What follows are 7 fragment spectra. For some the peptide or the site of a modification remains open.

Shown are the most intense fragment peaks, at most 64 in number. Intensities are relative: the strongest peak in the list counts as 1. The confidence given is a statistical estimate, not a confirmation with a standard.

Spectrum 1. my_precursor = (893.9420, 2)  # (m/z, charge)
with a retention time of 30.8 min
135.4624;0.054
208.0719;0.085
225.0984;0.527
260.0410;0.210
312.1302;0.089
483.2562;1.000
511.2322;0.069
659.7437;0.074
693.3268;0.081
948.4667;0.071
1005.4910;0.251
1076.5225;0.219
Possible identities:
  SHSQASLAGPGPVDPSNR[+10.0083] | 0.90
Mods: a heavy SILAC label on R18
Assignments: 225.0984 [b2]; 312.1302 [b3]; 483.2562 [y4]; 511.2322 [b5]; 693.3268 [b7-H2O]; 948.4667 [y9]; 1005.4910 [y10]; 1076.5225 [y11]

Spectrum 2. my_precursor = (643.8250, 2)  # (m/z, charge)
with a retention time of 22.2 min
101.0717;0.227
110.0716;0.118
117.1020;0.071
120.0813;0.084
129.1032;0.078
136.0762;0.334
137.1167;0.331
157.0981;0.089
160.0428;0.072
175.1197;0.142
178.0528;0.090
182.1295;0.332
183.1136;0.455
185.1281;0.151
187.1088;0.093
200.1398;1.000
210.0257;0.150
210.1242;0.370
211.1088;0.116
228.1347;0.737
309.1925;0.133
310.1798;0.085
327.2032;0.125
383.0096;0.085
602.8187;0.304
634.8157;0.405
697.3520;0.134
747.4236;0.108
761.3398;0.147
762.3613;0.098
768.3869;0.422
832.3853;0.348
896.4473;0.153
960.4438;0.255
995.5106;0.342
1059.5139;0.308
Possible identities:
  QVVQATAEQM[+15.9949]R[+10.0083] | 0.99
Mods: oxidation on M10 and a heavy SILAC label on R11
Assignments: 101.0717 [a1]; 185.1281 [y1]; 200.1398 [a2]; 210.1242 [b2-H2O]; 211.1088 [b2-NH3]; 228.1347 [b2]; 309.1925 [b3-H2O]; 310.1798 [b3-NH3]; 327.2032 [b3]; 634.8157 [precursor-H2O++]; 697.3520 [y6-CH4SO]; 768.3869 [y7-CH4SO]; 832.3853 [y7]; 896.4473 [y8-CH4SO]; 960.4438 [y8]; 995.5106 [y9-CH4SO]; 1059.5139 [y9]

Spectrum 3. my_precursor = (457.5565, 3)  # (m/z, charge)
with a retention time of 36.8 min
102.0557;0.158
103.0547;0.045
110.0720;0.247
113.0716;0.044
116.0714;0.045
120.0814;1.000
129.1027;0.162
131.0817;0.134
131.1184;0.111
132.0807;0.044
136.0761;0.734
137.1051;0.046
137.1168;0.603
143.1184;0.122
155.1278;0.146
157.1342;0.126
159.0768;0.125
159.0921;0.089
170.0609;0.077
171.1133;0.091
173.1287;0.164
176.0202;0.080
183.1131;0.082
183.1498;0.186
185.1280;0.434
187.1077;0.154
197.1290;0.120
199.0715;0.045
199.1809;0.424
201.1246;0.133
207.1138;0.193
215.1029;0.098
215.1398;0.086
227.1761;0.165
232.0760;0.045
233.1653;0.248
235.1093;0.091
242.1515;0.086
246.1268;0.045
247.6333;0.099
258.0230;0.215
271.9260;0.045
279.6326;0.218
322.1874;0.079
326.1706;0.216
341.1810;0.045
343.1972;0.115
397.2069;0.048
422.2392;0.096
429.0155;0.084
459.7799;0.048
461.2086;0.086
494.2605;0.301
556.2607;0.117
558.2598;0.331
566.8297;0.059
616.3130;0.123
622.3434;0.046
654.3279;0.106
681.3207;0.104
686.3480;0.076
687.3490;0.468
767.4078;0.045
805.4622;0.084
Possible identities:
  GTPLDTEVPM[+15.9949]ER[+10.0083] | 0.40
  something unlisted | 0.60
Assignments: 102.0557 [E immonium]; 131.0817 [a2]; 159.0768 [b2]; 185.1280 [y1]; 247.6333 [y4-CH4SO++]; 279.6326 [y4++]; 397.2069 [y3-CH4SO]; 461.2086 [y3]; 494.2605 [y4-CH4SO]; 558.2598 [y4]

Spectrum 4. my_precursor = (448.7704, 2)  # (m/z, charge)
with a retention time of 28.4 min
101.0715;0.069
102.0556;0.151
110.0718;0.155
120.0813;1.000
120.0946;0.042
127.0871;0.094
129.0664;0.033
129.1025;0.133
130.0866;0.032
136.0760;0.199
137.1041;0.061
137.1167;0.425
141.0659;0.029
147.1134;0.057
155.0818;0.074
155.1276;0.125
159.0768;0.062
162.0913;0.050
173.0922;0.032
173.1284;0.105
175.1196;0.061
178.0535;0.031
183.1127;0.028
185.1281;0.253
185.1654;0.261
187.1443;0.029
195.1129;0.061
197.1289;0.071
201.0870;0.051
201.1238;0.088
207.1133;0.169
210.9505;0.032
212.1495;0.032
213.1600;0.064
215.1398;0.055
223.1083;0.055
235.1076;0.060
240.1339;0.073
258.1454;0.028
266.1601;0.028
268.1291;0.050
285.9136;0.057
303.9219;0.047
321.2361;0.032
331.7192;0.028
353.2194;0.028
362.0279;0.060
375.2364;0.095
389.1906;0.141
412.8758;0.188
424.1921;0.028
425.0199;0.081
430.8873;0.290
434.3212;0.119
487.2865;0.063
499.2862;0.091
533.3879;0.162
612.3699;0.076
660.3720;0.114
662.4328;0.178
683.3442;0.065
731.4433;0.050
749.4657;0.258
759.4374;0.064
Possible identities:
  FSEVLK[+8.0142]R[+10.0083] | 0.99
Mods: a heavy SILAC label on K6 and a heavy SILAC label on R7
Assignments: 102.0556 [E immonium]; 120.0813 [F immonium]; 185.1281 [y1]; 207.1133 [a2]; 235.1076 [b2]; 321.2361 [y2]; 331.7192 [y5++]; 375.2364 [y6++]; 434.3212 [y3]; 533.3879 [y4]; 662.4328 [y5]; 731.4433 [y6-H2O]; 749.4657 [y6]

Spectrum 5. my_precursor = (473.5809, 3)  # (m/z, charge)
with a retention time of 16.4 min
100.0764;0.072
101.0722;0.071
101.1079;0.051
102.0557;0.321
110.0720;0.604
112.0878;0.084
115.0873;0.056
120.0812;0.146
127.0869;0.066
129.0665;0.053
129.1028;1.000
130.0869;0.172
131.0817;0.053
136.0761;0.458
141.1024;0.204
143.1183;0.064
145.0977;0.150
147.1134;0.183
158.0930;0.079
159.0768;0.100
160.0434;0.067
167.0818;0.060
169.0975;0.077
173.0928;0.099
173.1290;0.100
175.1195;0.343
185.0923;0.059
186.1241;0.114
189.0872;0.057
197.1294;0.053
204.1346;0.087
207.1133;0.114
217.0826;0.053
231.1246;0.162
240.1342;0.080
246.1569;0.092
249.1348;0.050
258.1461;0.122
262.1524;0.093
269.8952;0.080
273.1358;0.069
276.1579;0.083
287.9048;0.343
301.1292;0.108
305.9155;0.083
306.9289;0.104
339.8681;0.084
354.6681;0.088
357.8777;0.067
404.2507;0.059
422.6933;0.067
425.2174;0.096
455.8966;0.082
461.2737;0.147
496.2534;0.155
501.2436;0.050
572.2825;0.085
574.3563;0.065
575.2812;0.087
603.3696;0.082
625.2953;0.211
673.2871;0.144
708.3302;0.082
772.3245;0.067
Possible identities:
  KHYASEEIK[+57.0215]EK | 0.35
  something unlisted | 0.65
Assignments: 101.1079 [a1]; 102.0557 [E immonium]; 110.0720 [H immonium]; 129.1028 [y1-H2O]; 130.0869 [y1-NH3]; 136.0761 [Y immonium]; 147.1134 [y1]; 249.1348 [b2-NH3]; 258.1461 [y2-H2O]; 276.1579 [y2]; 461.2737 [y3]; 572.2825 [b9++]; 574.3563 [y4]

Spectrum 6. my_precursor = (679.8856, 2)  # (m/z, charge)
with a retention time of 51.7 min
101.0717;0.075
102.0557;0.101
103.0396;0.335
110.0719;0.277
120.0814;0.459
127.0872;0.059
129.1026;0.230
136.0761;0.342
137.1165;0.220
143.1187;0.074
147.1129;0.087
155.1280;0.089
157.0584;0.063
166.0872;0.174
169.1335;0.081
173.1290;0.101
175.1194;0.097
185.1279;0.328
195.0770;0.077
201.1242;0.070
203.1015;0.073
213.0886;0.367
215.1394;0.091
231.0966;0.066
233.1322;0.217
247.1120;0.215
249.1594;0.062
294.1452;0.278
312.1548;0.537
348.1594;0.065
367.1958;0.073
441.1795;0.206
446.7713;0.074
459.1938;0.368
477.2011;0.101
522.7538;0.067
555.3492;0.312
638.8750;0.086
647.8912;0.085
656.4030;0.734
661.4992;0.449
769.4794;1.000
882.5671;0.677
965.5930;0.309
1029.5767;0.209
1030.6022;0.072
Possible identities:
  ETVM[+15.9949]IITGTLVR[+10.0083] | 0.99
Mods: oxidation on M4 and a heavy SILAC label on R12
Assignments: 102.0557 [a1]; 173.1290 [internal TV-CO]; 185.1279 [y1]; 201.1242 [internal TV]; 203.1015 [a2]; 213.0886 [b2-H2O]; 215.1394 [internal IT]; 231.0966 [b2]; 247.1120 [internal VM[+15.9949]]; 312.1548 [b3-H2O]; 348.1594 [internal TVM[+15.9949]]; 459.1938 [b4-H2O]; 477.2011 [b4]; 555.3492 [y5]; 656.4030 [y6]; 769.4794 [y7]; 882.5671 [y8]

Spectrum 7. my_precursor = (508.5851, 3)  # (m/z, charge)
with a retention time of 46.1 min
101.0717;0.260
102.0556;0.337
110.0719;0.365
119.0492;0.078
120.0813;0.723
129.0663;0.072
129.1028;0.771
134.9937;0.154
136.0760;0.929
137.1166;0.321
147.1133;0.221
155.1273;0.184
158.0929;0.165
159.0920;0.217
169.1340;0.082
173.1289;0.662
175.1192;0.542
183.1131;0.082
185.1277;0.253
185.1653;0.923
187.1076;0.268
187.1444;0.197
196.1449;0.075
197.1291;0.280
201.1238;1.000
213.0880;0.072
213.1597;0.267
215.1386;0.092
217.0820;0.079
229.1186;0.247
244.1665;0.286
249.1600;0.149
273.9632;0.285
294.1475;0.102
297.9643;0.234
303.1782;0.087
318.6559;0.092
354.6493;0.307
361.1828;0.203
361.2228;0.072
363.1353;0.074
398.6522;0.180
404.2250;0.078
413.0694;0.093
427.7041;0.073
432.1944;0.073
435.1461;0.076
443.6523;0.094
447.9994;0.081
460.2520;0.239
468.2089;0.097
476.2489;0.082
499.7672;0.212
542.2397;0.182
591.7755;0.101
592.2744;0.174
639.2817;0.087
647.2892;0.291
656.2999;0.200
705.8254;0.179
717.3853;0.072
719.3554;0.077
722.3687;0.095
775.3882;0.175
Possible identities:
  LVEVGGDVQLDSVR with a calcium ion in place of two protons (+37.947 Da); the site is not settled | 0.90
Assignments: 101.0717 [Q immonium]; 102.0556 [E immonium]; 158.0929 [y1-NH3]; 175.1192 [y1]; 185.1653 [a2]; 213.1597 [b2]; 361.2228 [y3]; 476.2489 [y4]; 542.2397 [y10++]; 591.7755 [y11++]; 647.2892 [y12-H2O++]; 656.2999 [y12++]; 705.8254 [y13++]; 717.3853 [y6]

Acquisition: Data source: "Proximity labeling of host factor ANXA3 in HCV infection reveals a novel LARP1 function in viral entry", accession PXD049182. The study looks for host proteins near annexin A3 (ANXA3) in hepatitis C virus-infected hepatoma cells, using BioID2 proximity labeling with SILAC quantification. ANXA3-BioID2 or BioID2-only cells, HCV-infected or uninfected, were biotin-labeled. Experimental condition: organism: Homo sapiens; hepatitis C virus; strain: Huh7.5; material: cell lysate streptavidin pull-down; extract: biotinylated proteins, streptavidin enrichment, in-gel trypsin digest. The proteins were cleaved with trypsin. Measured on Q Exactive (HCD).